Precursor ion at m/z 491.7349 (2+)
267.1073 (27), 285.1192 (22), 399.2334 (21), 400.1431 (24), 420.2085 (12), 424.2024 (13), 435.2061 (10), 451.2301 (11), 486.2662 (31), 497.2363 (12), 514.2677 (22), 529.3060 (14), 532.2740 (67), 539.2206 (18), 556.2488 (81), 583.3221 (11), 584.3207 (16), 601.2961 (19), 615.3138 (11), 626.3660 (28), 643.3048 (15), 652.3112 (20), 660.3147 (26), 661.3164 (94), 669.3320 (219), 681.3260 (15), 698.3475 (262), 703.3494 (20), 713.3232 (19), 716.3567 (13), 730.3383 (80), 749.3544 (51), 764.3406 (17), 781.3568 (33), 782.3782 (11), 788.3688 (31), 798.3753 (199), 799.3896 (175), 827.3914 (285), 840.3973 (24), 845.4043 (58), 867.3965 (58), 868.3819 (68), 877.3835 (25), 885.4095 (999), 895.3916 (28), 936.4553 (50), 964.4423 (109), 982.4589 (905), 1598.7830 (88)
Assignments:
267.1073 → y2-H2O
285.1192 → y2
399.2334 → ELR internal
400.1431 → y3
486.2662 → SELR internal
539.2206 → y4-NH3
556.2488 → y4
583.3221 → b5
652.3112 → y5-NH3
669.3320 → y5
681.3260 → b6-NH3
698.3475 → b6
798.3753 → y6
827.3914 → b7
867.3965 → y7-H2O
868.3819 → y7-NH3
885.4095 → y7
982.4589 → prec
Plausible peptides: {"PSELRDEH": "very high"}
Modified residues: none; Formula: C40H63N13O16; Calculated monoisotopic mass: 981.4516 Da; Precursor mass error: +3.7 ppm; Matched intensity: 73%; Bond coverage: 7 of 7; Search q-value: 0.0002; Peptide ends: one end was not made by the enzyme

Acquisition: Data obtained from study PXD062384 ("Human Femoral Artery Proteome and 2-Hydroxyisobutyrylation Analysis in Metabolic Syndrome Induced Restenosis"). The sample analysed here came from Homo sapiens. The peptides result from digestion with trypsin. Instrument = timsTOF Pro. Note that fragments of known charge are reported as if singly charged.